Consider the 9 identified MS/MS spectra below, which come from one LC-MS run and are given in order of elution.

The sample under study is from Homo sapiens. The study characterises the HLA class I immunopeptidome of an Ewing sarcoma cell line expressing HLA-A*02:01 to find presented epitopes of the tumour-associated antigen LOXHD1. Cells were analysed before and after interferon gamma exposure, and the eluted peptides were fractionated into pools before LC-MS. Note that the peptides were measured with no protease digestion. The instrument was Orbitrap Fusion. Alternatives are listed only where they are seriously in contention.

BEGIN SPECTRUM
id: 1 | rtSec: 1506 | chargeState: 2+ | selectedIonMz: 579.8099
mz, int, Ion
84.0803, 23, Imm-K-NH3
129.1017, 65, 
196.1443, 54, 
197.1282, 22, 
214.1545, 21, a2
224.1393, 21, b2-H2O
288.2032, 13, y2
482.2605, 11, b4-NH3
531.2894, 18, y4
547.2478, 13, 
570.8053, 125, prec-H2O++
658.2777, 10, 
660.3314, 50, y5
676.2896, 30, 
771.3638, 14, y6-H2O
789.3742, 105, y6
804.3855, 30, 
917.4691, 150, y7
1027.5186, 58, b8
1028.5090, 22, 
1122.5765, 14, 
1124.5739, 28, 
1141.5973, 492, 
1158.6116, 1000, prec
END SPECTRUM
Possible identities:
- QLKEENERL: very strong, 99%

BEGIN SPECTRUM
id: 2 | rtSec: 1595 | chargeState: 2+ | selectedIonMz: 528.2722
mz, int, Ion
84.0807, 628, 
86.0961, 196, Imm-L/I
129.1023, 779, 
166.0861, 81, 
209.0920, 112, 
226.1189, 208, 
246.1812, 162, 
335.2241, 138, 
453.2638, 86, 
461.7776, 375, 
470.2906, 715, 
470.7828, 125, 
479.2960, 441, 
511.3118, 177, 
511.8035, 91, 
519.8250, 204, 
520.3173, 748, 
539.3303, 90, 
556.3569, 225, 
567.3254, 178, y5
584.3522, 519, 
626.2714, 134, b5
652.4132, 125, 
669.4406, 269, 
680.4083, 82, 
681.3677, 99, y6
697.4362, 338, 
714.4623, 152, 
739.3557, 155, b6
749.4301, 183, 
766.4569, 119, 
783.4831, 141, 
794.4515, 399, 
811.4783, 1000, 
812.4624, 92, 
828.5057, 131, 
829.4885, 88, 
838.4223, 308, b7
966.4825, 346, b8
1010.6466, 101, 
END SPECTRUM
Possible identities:
- VM(ox)QNHIVQA: strong, 90%

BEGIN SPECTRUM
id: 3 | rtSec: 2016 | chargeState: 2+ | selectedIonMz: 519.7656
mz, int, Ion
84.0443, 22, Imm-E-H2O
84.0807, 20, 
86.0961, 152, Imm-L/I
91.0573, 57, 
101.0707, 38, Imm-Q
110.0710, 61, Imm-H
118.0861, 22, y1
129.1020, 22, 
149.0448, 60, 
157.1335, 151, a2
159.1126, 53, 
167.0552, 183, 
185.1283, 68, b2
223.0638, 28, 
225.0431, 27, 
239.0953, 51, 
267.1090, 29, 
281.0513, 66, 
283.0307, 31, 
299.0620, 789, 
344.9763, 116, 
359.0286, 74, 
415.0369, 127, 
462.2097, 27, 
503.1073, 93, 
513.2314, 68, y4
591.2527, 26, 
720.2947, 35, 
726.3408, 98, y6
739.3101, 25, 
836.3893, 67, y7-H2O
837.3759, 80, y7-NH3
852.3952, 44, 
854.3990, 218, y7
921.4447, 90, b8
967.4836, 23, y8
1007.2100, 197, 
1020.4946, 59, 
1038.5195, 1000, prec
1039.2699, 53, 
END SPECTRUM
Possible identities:
- ALQNVHEEV: very strong, 99%

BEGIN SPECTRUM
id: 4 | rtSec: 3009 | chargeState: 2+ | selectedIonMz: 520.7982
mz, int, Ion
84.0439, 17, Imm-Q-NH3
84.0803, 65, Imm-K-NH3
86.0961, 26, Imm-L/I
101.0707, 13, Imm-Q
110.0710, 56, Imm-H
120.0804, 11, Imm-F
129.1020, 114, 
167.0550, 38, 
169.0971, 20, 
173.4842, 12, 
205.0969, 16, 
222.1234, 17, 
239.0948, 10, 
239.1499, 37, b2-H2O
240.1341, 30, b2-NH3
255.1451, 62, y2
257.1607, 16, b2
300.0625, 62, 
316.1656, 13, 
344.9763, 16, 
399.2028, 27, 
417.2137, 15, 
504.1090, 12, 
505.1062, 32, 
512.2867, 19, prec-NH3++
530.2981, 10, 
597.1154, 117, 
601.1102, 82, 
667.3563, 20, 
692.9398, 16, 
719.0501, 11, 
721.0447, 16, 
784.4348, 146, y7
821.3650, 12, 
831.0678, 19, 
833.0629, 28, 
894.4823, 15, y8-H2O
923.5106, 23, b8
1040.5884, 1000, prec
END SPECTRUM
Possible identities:
- KQPAFTIHV: strong, 90%

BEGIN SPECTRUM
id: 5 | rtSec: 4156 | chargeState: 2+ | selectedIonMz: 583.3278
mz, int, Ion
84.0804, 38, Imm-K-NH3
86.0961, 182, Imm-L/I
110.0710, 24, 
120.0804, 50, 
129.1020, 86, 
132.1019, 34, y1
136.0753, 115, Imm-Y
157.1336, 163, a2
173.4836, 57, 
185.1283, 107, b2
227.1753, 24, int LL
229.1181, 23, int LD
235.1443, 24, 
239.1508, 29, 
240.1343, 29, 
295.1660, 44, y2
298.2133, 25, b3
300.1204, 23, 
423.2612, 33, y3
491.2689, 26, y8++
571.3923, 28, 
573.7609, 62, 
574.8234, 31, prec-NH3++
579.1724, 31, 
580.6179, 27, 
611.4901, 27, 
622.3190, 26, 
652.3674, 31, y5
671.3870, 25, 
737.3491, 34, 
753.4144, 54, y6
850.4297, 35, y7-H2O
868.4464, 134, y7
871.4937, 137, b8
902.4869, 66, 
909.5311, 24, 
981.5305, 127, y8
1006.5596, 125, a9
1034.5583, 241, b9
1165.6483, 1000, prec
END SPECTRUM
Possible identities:
- ALLDTTQKYL: very strong, 99%

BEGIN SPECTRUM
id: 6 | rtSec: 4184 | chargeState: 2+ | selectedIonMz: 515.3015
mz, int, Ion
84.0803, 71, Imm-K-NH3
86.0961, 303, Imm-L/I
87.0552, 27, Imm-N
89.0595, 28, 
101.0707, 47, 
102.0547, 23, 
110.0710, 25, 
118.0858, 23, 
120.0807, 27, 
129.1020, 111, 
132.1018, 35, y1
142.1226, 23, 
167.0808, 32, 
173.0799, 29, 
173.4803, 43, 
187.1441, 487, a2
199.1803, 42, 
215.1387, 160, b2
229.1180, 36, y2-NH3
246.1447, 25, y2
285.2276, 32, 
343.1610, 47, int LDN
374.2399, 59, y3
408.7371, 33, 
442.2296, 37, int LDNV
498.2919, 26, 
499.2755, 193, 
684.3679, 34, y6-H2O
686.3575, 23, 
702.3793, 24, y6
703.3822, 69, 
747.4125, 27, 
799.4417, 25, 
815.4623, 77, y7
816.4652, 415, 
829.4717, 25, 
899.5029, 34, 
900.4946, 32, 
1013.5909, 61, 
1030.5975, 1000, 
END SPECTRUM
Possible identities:
- TILDNVKNL: very strong, 98%

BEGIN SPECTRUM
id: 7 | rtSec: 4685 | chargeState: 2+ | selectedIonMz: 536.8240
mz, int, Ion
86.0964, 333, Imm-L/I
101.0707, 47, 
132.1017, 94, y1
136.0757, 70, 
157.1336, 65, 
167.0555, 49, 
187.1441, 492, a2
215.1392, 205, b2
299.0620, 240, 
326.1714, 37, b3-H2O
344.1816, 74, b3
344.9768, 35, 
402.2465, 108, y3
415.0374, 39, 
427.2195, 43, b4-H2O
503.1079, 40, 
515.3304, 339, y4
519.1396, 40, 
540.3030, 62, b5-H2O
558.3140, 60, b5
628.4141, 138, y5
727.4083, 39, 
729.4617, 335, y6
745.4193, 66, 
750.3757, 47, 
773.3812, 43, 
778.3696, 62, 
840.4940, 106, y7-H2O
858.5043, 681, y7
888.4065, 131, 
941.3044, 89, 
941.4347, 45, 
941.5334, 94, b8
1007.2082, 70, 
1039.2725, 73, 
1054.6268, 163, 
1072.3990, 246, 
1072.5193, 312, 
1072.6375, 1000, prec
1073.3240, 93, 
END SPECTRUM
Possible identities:
- TLETIINRL: very strong, 99%

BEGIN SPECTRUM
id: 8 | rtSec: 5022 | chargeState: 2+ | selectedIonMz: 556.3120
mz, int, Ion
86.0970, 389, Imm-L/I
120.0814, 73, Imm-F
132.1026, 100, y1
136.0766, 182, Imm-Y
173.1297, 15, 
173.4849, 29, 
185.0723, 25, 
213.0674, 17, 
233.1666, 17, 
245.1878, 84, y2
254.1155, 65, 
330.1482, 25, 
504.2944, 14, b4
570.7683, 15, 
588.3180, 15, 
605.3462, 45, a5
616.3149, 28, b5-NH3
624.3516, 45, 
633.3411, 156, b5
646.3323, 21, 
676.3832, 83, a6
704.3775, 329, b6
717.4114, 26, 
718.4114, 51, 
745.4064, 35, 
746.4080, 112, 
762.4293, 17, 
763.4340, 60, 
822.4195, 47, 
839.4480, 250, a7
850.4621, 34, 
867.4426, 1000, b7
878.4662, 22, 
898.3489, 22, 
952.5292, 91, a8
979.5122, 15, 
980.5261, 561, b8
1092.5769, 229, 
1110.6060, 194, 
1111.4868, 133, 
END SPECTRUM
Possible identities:
- RIFSEAYLL: very strong, 99%

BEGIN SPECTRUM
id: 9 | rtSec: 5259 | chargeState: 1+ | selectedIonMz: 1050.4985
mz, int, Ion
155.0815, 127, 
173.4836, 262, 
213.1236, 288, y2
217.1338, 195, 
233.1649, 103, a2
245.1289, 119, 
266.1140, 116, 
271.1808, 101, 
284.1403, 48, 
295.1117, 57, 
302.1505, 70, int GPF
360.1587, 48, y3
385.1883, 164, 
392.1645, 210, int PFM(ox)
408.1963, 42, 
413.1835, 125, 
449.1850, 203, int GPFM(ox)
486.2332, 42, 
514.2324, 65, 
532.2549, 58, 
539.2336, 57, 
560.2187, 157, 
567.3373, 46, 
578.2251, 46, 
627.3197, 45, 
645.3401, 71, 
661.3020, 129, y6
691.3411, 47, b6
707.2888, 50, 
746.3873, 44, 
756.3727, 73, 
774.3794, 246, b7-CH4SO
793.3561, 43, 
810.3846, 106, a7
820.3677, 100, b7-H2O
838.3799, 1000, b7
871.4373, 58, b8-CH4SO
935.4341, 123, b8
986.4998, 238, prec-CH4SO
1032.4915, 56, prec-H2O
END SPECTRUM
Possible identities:
- FLEGPFM(ox)PP: very strong, 98%